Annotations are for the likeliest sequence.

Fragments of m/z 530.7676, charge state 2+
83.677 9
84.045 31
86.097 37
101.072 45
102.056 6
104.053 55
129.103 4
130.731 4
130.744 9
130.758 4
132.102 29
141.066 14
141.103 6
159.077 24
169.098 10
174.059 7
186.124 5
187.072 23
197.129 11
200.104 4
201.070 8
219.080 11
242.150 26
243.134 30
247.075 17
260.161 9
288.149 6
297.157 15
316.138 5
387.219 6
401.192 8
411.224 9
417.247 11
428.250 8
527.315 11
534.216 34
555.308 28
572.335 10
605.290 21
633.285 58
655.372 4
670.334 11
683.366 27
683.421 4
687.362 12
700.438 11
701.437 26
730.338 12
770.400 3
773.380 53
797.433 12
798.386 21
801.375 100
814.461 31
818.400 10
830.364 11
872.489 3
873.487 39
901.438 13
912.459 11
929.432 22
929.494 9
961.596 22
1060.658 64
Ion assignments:
84.045 → imm. Q-NH3
86.097 → imm. L/I
101.072 → imm. Q
104.053 → imm. M
132.102 → y1
141.103 → internal PA-CO
169.098 → internal PA
197.129 → internal VP
200.104 → internal AQ
219.080 → a2
242.150 → y2-H2O
243.134 → y2-NH3
247.075 → b2
260.161 → y2
288.149 → internal MR
297.157 → internal PAQ
387.219 → internal MRV
401.192 → b7^2+
411.224 → y4-NH3
428.250 → y4
527.315 → y5
534.216 → b4
605.290 → a5
633.285 → b5
683.421 → y6
730.338 → b6
773.380 → a7
797.433 → y7-NH3
801.375 → b7
814.461 → y7
901.438 → a8
912.459 → y8-NH3
929.432 → b8
929.494 → y8
Potential peptides:
1. MDMRVPAQL [very high, 99%]
PTMs: none; Elemental formula: C44H77N13O13S2; Calculated mass: 1059.5205 Da; Error: +0.1 ppm; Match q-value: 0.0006; Residues whose order the peaks leave open: none

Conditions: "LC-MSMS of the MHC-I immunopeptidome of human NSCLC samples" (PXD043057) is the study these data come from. Organism: Homo sapiens. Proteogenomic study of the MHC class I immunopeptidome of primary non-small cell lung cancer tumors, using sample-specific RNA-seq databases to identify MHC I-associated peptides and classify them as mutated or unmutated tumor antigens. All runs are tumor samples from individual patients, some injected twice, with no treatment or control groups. Experimental condition: material: lung tumor tissue; clinical group: non-small cell lung carcinoma; extract: MHC class I immunoprecipitation (W6/32), eluted peptides. The workflow contained no protease digestion step. MS instrument: orbitrap.